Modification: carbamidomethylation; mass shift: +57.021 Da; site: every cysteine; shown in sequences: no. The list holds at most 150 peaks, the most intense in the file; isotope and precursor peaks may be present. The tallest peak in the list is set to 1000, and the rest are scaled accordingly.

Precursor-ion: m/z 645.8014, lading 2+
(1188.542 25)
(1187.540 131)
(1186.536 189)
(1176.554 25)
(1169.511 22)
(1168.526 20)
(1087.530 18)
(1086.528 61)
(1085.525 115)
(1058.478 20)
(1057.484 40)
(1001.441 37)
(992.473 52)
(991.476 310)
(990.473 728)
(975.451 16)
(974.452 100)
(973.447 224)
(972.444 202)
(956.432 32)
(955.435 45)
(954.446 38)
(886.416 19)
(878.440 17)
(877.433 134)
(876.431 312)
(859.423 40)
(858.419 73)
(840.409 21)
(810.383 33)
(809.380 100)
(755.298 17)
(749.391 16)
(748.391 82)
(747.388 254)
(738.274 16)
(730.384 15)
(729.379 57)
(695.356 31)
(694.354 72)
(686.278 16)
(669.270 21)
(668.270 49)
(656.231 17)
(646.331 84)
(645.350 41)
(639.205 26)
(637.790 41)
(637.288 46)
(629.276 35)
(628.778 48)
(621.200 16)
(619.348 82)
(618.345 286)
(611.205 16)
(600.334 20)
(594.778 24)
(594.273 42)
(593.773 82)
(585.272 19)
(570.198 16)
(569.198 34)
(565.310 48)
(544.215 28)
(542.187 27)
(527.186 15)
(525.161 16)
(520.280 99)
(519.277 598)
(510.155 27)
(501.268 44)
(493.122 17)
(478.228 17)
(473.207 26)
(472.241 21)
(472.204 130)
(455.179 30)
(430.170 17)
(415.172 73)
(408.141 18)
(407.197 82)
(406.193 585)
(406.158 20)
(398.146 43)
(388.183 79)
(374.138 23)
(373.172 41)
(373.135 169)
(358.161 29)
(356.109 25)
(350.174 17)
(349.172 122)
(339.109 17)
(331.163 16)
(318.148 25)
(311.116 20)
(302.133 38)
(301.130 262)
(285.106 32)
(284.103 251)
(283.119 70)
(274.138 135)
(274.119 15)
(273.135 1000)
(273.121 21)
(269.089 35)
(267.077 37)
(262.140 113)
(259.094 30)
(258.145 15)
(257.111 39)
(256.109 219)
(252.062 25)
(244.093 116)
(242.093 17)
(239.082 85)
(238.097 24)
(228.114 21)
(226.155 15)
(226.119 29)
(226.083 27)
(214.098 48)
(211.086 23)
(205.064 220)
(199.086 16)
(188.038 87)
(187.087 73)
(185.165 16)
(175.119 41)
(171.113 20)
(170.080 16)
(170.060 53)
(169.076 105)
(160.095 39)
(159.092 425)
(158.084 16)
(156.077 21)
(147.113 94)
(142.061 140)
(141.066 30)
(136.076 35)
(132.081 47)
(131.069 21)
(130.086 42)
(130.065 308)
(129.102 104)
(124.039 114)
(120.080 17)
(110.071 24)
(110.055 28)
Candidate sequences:
- NWNEEVLGSDK (confidence 99%)
Modified residues: none | Theoretical neutral mass: 1289.5888 Da | Share of listed intensity explained: 65% | Bonds covered: 10 of 10 | Precursor neutral mass: 1289.588 Da | Termini: one end was not made by the enzyme
Assignments: y1-H2O 129.102, y1-NH3 130.086, y1 147.113, immonium W 159.092, immonium W isotope 160.095, LG internal 171.113, NE-H2O internal 226.083, NE internal 244.093, LGS internal 258.145, EE internal 259.094, y2 262.140, a2 273.135, a2 isotope 274.138, b2-H2O 283.119, b2-NH3 284.103, b2-NH3 isotope 285.106, b2 301.130, b2 isotope 302.133, y3-H2O 331.163, y3 349.172, y3 isotope 350.174, EEV internal 358.161, NEE internal 373.135, LGSD internal 373.172, NEE internal isotope 374.138, y4-H2O 388.183, b3-NH3 398.146, y4 406.193, y4 isotope 407.197, b3 415.172, WNE internal 430.170, NEEV internal 472.204, NEEV internal isotope 473.207, y5-H2O 501.268, y5 519.277, y5 isotope 520.280, b4-NH3 527.186, b4 544.215, y6-H2O 600.334, y6 618.345, y6 isotope 619.348, precursor-NH3^2 637.288, precursor-NH3^2 isotope 637.790, b5-NH3 656.231, y7-H2O 729.379, y7-H2O isotope 730.384, y7 747.388, y7 isotope 748.391, y7 2nd isotope 749.391, b6-NH3 755.298, y8-H2O 858.419, y8-H2O isotope 859.423, y8 876.431, y8 isotope 877.433, y8 2nd isotope 878.440, y9-NH3 973.447, y9-NH3 isotope 974.452, y9-NH3 2nd isotope 975.451, y9 990.473, y9 isotope 991.476, y9 2nd isotope 992.473, y10 1176.554

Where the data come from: The digestion used trypsin. Mass spectrometer: Orbitrap Exploris 480. Fragmentation method: HCD.